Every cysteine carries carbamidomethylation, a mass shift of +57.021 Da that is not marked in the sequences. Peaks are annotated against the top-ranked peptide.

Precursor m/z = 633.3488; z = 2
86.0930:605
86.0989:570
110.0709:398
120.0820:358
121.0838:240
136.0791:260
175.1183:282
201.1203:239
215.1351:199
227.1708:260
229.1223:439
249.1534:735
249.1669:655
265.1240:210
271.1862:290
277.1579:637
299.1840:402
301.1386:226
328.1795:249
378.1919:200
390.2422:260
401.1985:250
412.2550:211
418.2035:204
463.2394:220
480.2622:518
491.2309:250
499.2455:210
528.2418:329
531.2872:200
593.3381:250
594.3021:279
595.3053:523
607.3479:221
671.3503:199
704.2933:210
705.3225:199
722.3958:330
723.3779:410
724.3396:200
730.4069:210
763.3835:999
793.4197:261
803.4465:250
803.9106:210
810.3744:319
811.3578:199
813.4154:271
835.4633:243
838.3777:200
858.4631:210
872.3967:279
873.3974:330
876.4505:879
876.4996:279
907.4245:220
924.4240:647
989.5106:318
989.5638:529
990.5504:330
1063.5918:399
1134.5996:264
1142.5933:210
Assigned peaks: 175.1183 y1 +R, 418.2035 y3 +QD, 531.2872 y4 +L, 763.3835 y6 +MT, 876.4505 y7 +L, 989.5638 y8 +I, 277.1579 b2 +YI, 390.2422 b3 +I, 858.4631 y7-H2O, 86.0989 L/I immonium
Interpretation: YIILMTLQDR (secure, 99%)
Calculated mass: 1264.6849 Da
Precursor mass error: -1.5 ppm
Intensity explained: 23%
Cleavages seen: 6 of 9
Protein match: NADP-dependent malic enzyme, mitochondrial (ME3, Q16798)
Position in protein: 107-116
Measured neutral mass: 1264.683 Da
Order taken from the database: Y1-I2, M5-T6, Q8-D9

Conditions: Sample organism: Homo sapiens. Deep one-shot shotgun proteome profiling of an adult human dermal fibroblast cell line using a two-meter monolithic silica C18 capillary column without prefractionation. Triplicate measurements were merged to build a customised protein database for a project on iPS cells. The proteins underwent trypsin digestion. The spectra were recorded on TripleTOF 5600.